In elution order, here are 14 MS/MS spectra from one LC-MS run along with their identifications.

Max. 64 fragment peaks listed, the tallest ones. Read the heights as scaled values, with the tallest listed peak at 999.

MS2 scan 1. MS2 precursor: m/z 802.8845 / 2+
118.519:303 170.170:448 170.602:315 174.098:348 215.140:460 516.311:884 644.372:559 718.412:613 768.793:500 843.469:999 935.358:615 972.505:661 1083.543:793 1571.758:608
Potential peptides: {"LEDM[+15.9949]QEQAQANALK": 0.90}
Mass error: +2.0 ppm
Peak identities:
215.140 → a2
516.311 → y5
644.372 → y6
843.469 → y8
972.505 → y9
1083.543 → y10-NH3

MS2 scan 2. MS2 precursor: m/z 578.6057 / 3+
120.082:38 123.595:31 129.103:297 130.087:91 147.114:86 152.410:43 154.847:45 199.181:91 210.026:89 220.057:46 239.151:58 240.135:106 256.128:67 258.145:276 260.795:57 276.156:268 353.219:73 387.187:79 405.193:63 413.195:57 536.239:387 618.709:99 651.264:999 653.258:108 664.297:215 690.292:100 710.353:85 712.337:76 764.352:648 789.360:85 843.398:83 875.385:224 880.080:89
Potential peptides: {"QKIEDNNQLDMEEK": 0.90}
Mass error: +0.9 ppm
Peak identities:
129.103 → y1-H2O
130.087 → y1-NH3
147.114 → y1
239.151 → b2-H2O
240.135 → b2-NH3
258.145 → y2-H2O
276.156 → y2
353.219 → b3-NH3
387.187 → y3-H2O
405.193 → y3
413.195 → b7-NH3++
536.239 → y4
651.264 → y5
710.353 → b6-H2O
764.352 → y6
875.385 → y7-NH3

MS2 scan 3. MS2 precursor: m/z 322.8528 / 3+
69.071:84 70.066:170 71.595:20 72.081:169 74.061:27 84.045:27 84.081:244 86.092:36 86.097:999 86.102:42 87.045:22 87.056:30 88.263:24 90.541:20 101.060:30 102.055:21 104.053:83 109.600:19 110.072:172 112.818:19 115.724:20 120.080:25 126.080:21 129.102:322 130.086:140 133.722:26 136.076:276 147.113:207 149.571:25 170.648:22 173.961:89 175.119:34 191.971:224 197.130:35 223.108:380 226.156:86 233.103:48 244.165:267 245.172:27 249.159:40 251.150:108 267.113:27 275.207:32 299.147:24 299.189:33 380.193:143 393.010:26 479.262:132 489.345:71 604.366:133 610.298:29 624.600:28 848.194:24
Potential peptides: {"LHEVMIPK": 0.99}
Mass error: -0.3 ppm
Protein: UDP-N-acetylglucosamine 4,6-dehydratase (inverting) (pseB, O25511)
Peak identities:
70.066 → immonium P
72.081 → immonium V
74.061 → y1++
84.045 → immonium E-H2O
84.081 → immonium K-NH3
86.097 → immonium L/I
102.055 → immonium E
104.053 → immonium M
110.072 → immonium H
126.080 → b2++
129.102 → y1-H2O
130.086 → y1-NH3
147.113 → y1
226.156 → y2-H2O
244.165 → y2
251.150 → b2
380.193 → b3
479.262 → b4
610.298 → b5

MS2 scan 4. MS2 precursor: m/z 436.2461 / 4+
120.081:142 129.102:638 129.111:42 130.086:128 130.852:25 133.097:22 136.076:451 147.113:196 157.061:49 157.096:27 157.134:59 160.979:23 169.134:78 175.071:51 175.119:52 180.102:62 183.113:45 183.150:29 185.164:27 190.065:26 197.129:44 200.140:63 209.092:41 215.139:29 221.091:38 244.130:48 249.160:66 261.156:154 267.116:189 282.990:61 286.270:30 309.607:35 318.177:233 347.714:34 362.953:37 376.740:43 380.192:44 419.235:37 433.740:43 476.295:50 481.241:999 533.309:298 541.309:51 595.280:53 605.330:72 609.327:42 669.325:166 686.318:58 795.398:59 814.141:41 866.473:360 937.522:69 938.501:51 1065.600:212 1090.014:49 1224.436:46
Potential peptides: {"KAPVREVLGDPVYGNK": 0.90}
Mass error: +1.7 ppm
Protein: Small ribosomal subunit protein uS7 (rpsG, P66609)
Peak identities:
129.102 → y1-H2O
130.086 → y1-NH3
136.076 → immonium Y
147.113 → y1
169.134 → internal-PV-CO
183.113 → b2-NH3
197.129 → internal-PV
200.140 → b2
221.091 → internal-YG
244.130 → y2-NH3
261.156 → y2
318.177 → y3
481.241 → y4
533.309 → b10++
1065.600 → b10

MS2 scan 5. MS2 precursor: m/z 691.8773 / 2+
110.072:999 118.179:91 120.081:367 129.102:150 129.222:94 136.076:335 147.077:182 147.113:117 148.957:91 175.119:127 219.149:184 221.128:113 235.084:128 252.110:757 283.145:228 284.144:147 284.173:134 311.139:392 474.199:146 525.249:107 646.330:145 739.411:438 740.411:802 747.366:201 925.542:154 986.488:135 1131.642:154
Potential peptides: {"NHLGLHWQIHK": 0.90}
Mass error: +2.4 ppm
Protein: Uncharacterized protein HP_0396 (HP_0396, O25157)
Peak identities:
110.072 → immonium H
129.102 → y1-H2O
147.113 → y1
235.084 → b2-NH3
252.110 → b2
284.173 → y2
986.488 → b8
1131.642 → y9

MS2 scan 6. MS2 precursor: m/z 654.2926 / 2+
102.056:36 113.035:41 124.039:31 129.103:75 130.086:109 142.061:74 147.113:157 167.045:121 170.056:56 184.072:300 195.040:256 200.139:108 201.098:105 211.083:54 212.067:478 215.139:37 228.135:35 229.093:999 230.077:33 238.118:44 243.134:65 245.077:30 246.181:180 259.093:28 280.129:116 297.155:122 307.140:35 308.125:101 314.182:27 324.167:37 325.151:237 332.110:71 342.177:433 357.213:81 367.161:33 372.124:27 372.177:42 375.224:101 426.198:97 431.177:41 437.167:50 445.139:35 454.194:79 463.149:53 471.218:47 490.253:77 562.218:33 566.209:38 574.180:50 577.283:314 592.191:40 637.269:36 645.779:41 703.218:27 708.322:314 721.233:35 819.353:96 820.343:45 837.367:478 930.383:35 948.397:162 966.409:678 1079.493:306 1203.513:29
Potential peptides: {"INNELDDEAM[+15.9949]K": 0.90}
Mass error: -0.3 ppm
Protein: DUF262 domain-containing protein (RGC63_00420, A0AAW9KNF7)
Peak identities:
102.056 → immonium E
129.103 → y1-H2O
130.086 → y1-NH3
147.113 → y1
200.139 → a2
228.135 → b2
314.182 → a3
324.167 → b3-H2O
325.151 → b3-NH3
342.177 → b3
454.194 → b4-NH3
463.149 → internal-DEAM[+15.9949]
471.218 → b4
645.779 → precursor-NH3++
819.353 → y7-H2O
820.343 → y7-NH3
837.367 → y7
948.397 → y8-H2O
966.409 → y8

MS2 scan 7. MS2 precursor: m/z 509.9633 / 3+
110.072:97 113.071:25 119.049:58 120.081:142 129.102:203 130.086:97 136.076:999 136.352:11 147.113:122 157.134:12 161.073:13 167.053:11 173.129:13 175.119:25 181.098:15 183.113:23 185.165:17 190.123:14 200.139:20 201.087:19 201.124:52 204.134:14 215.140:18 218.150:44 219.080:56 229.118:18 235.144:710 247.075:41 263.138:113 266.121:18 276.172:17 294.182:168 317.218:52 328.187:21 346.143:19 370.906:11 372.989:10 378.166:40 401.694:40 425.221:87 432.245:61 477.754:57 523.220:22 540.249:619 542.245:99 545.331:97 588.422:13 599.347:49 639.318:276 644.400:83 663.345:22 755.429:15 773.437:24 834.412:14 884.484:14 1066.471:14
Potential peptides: {"ISKAIGNAEVIDVAK": 0.90}
Mass error: +0.8 ppm
Protein: Flavodoxin (fldA, Q9ZK53)
Peak identities:
129.102 → y1-H2O
130.086 → y1-NH3
147.113 → y1
173.129 → a2
183.113 → b2-H2O
200.139 → y2-H2O
201.124 → b2
218.150 → y2
317.218 → y3
432.245 → y4
545.331 → y5
644.400 → y6
773.437 → y7
884.484 → b9

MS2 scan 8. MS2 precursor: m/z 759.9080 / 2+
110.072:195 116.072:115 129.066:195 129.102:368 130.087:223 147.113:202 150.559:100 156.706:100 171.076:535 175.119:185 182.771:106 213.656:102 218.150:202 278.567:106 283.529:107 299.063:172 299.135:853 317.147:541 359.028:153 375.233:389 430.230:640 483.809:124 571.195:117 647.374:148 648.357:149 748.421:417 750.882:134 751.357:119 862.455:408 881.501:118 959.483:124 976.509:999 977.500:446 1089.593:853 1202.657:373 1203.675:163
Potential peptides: {"STQLLNNTTNTLAK": 0.99}
Mass error: -2.3 ppm
Peak identities:
129.102 → y1-H2O
130.087 → y1-NH3
147.113 → y1
171.076 → b2-H2O
218.150 → y2
299.135 → b3-H2O
317.147 → b3
430.230 → b4
647.374 → y6
748.421 → y7
959.483 → y9-NH3
976.509 → y9
1089.593 → y10

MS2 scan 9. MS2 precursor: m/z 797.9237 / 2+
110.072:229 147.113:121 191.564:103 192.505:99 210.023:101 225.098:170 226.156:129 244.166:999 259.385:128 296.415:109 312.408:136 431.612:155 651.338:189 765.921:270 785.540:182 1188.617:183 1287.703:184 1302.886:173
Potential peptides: {"HSLHLM[+15.9949]PSGVLYPK": 0.90}
Mass error: -0.6 ppm
Protein: Adenylosuccinate synthetase (purA, P56137)
Peak identities:
110.072 → immonium H
147.113 → y1
225.098 → b2
226.156 → y2-H2O
244.166 → y2
765.921 → precursor-CH4SO++
1188.617 → b11

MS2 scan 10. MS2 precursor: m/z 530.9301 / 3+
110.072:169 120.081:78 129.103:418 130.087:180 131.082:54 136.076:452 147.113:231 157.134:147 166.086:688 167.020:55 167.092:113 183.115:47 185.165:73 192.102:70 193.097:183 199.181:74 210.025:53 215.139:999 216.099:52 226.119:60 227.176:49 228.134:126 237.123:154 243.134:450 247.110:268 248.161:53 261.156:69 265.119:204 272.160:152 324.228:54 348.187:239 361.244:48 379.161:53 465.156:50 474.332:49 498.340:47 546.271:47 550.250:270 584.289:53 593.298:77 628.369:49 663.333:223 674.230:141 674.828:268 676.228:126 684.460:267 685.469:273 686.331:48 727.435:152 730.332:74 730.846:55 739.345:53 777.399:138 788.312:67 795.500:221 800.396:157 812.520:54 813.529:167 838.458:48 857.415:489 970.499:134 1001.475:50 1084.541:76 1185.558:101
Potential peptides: {"IEYTNLGHLSDSNK": 0.99}
Mass error: -0.0 ppm
Protein: Flagellar L-ring protein (flgH, O25092)
Peak identities:
110.072 → immonium H
129.103 → y1-H2O
130.087 → y1-NH3
131.082 → y2++
136.076 → immonium Y
147.113 → y1
166.086 → y3-NH3++
215.139 → a2
216.099 → internal-TN
228.134 → internal-NL
237.123 → internal-YT-CO
243.134 → b2
247.110 → internal-YT-H2O
261.156 → y2
265.119 → internal-YT
348.187 → y3
379.161 → internal-YTN
550.250 → y5
584.289 → y11-H2O++
593.298 → y11++
663.333 → y6
674.828 → y12++
730.846 → y13-NH3++
739.345 → y13++
800.396 → y7
857.415 → y8
970.499 → y9
1084.541 → y10

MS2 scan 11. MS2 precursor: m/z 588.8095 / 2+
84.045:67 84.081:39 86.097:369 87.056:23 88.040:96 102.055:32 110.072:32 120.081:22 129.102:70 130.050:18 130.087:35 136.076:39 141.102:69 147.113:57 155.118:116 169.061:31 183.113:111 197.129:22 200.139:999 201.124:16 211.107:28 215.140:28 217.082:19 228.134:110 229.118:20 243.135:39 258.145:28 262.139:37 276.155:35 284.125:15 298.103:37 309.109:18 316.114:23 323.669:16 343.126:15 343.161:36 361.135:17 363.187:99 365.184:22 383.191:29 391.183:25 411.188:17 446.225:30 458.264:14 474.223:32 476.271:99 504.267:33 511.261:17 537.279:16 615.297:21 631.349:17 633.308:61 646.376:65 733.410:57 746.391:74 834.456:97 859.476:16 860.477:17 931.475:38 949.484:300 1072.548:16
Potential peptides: {"NIDTSGILTDK": 0.99}
Mass error: +0.9 ppm
Peak identities:
84.081 → immonium K-NH3
86.097 → immonium L/I
87.056 → a1
88.040 → immonium D
129.102 → y1-H2O
130.087 → y1-NH3
147.113 → y1
197.129 → internal-LT-H2O
200.139 → a2
201.124 → internal-ID-CO
211.107 → b2-NH3
215.140 → internal-LT
217.082 → internal-DT
228.134 → b2
229.118 → internal-ID
258.145 → internal-SGI
262.139 → y2
343.161 → b3
361.135 → internal-DTSG
363.187 → y3
458.264 → y4-H2O
476.271 → y4
646.376 → y6
733.410 → y7
834.456 → y8
931.475 → y9-H2O
949.484 → y9

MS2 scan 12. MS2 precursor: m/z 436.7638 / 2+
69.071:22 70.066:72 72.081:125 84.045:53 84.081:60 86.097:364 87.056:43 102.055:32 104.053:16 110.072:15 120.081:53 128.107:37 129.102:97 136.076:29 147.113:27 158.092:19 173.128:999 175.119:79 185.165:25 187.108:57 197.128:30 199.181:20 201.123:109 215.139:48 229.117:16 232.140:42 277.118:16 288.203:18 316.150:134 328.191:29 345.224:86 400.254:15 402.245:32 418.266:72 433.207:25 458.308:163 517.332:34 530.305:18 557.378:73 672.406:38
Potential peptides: {"SIDVIIGR": 0.99}
Mass error: +0.4 ppm
Protein: Transcriptional regulatory protein ArsR (arsR, O24973)
Peak identities:
72.081 → immonium V
86.097 → immonium L/I
158.092 → y1-NH3
173.128 → a2
175.119 → y1
201.123 → b2
229.117 → internal-ID
232.140 → y2
316.150 → b3
328.191 → y6-NH3++
345.224 → y3
458.308 → y4
557.378 → y5
672.406 → y6

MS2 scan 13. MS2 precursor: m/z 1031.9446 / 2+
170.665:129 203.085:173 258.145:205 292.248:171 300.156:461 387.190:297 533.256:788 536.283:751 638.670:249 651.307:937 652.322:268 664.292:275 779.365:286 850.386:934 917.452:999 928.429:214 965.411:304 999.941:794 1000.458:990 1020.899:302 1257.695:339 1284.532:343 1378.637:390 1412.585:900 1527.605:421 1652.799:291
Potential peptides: {"IGEVHDGAATM[+15.9949]DWMEQEK": 0.90}
Mass error: -1.2 ppm
Protein: Elongation factor G (fusA, P56002)
Peak identities:
258.145 → y2-H2O
300.156 → b3
387.190 → y3-NH3
533.256 → y4
536.283 → b5
651.307 → b6
664.292 → y5
779.365 → b8
850.386 → y6
965.411 → y7
999.941 → precursor-CH4SO++
1284.532 → y10
1412.585 → y12
1527.605 → y13

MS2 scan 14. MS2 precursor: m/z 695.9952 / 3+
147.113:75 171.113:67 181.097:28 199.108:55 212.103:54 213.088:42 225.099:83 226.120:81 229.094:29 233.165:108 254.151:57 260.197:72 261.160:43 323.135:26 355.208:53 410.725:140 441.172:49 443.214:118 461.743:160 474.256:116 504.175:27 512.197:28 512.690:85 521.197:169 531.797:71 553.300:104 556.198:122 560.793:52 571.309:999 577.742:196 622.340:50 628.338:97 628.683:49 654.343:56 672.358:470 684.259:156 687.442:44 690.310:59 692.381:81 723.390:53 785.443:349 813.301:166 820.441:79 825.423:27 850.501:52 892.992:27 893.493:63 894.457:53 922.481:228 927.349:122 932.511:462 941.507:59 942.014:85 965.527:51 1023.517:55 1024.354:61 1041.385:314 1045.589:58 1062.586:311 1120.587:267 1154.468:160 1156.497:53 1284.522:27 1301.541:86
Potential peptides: {"HSSEDQENNLFITPPTEK": 0.99}
Mass error: -0.6 ppm
Peak identities:
147.113 → y1
171.113 → internal-TP-CO
181.097 → internal-TP-H2O
199.108 → internal-TP
225.099 → b2
229.094 → internal-NN
233.165 → internal-LF-CO
261.160 → internal-LF
441.172 → b4
474.256 → y4
512.197 → b9-H2O++
512.690 → b9-NH3++
521.197 → b9++
553.300 → y5-H2O
556.198 → b5
571.309 → y5
577.742 → b10++
628.338 → y11-H2O++
654.343 → y6-H2O
672.358 → y6
684.259 → b6
785.443 → y7
813.301 → b7
927.349 → b8
932.511 → y8
1024.354 → b9-NH3
1041.385 → b9
1045.589 → y9
1154.468 → b10
1284.522 → b11-NH3
1301.541 → b11

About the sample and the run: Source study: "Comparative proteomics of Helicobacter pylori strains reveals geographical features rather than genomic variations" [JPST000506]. The proteins were cleaved with trypsin.